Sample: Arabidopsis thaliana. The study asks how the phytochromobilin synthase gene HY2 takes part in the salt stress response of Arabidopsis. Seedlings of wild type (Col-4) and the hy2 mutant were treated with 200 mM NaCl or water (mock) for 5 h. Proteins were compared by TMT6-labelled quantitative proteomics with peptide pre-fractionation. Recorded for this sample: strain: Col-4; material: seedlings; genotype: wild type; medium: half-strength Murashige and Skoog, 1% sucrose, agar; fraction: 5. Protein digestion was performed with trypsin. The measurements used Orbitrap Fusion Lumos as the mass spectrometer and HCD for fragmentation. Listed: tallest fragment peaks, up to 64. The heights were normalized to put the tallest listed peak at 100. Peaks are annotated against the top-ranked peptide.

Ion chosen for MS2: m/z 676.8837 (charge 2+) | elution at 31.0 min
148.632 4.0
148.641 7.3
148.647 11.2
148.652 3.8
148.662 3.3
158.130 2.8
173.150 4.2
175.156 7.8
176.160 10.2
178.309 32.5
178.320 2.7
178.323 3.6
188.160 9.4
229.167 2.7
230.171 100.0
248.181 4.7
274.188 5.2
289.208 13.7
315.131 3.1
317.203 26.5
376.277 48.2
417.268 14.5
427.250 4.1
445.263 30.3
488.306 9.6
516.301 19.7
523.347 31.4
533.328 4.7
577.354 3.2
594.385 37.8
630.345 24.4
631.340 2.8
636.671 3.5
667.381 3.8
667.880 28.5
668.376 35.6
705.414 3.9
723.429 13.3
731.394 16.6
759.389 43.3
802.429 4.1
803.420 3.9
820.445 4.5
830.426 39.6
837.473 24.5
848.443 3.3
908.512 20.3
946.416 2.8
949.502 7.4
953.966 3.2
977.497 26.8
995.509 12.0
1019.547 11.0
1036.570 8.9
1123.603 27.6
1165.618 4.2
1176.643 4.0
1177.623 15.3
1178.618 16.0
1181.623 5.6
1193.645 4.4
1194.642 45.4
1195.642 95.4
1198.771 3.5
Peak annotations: 376.28 y1 +K(+229.16); 523.35 y2 +F; 594.39 y3 +A; 723.43 y4 +E; 837.47 y5 +N; 908.51 y6 +A; 1036.57 y7 +Q; 317.20 b1 +(+229.16)-S; 445.26 b2 +Q; 516.30 b3 +A; 630.35 b4 +N; 759.39 b5 +E; 830.43 b6 +A; 977.50 b7 +F; 577.35 y3-17; 705.41 y4-18; 820.45 y5-17; 1019.55 y7-17; 427.25 b2-18; 289.21 a1; 417.27 a2; 488.31 a3; 731.39 a5; 802.43 a6; 949.50 a7; 667.88 parent-18(2+); 668.38 parent-17(2+); 315.13 ANE internal; 230.17 intact tag
Interpretation: (+229.16)-SQANEAFK(+229.16) [near certain]
Modifications: a TMT 6/10/11-plex tag on the N-terminus and a TMT 6/10/11-plex tag on K8 | Calculated mass: 1351.7502 Da | Share of listed intensity explained: 63% | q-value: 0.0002 | Precursor neutral mass: 1351.753 Da